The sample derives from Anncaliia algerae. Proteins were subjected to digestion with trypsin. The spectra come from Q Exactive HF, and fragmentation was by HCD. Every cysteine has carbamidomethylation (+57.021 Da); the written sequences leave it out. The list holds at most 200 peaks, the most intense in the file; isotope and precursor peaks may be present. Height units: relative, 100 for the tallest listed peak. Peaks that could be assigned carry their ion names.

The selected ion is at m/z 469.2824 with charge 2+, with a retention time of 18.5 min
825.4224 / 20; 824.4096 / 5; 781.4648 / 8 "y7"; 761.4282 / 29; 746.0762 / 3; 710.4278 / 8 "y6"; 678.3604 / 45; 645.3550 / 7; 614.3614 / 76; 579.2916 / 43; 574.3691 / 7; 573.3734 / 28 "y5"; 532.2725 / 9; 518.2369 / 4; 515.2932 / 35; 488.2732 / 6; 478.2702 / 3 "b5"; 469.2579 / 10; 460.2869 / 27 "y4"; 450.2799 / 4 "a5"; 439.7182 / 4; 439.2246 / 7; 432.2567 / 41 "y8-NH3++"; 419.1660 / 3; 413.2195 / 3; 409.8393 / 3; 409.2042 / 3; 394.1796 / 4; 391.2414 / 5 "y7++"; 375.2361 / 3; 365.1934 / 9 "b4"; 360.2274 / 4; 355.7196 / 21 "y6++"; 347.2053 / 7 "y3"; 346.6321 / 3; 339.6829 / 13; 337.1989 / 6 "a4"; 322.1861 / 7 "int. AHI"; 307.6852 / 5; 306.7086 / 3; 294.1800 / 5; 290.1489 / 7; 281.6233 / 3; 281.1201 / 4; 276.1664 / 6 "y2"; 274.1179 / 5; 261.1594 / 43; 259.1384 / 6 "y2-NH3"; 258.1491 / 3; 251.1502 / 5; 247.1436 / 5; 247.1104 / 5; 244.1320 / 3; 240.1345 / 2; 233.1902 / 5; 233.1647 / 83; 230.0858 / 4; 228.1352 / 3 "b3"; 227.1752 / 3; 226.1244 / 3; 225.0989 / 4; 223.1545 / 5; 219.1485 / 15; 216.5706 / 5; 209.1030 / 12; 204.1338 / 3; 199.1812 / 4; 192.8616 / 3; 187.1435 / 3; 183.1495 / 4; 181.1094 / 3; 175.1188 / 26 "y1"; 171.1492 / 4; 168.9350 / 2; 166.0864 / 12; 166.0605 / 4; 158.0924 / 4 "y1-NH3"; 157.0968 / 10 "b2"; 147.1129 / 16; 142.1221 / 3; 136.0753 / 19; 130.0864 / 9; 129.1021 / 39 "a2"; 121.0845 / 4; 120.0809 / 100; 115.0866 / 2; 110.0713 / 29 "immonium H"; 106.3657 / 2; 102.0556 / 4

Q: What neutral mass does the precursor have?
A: Result 936.550 Da; calc: (m/z − 1.00728) × 2.

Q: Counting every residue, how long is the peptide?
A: Number of residues: 9.

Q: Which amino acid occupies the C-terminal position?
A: R, arginine.

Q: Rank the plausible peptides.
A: GVAHILATR
Est. probability: 99%
Other possibilities: none in contention